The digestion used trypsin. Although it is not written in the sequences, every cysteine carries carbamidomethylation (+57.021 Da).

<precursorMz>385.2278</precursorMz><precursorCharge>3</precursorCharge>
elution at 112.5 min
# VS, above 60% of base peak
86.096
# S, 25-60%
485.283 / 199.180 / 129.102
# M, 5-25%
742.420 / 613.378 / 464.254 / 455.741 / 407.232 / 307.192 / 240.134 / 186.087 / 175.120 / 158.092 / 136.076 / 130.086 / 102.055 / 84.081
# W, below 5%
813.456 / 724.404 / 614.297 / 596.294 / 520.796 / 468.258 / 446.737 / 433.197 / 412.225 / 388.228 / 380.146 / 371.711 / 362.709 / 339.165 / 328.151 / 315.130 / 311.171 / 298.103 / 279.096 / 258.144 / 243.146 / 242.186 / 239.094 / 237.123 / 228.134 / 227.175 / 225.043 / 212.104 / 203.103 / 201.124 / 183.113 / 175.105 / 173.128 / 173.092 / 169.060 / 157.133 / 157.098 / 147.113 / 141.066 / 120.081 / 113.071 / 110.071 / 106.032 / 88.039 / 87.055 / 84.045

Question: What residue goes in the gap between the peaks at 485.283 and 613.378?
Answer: A residue mass of 128.095, that of lysine (K), matches the observed gap of 128.095.

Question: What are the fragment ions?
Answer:
immonium L/I	86.096
y4	485.283
a2	199.180
y8(2+)	464.254
y5	613.378
immonium K-NH3	84.081
y1-NH3	158.092
y6	742.420
y7(2+)	407.232
internal-NA	186.087
internal-EK-H2O	240.134
y8-NH3(2+)	455.741
y1	175.120
y5(2+)	307.192
immonium E	102.055
internal-NAE	315.130
b2	227.175
y9(2+)	520.796
y6-H2O(2+)	362.709
internal-IN	228.134
y7	813.456
immonium E-H2O	84.045
y4-NH3	468.258
y6(2+)	371.711
immonium N	87.055
y3	388.228
y6-H2O	724.404
internal-PN	212.104
internal-EK	258.144
y4(2+)	243.146
internal-PNV	311.171

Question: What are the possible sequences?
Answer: LINAEKPNVR
Posterior probability: 0.99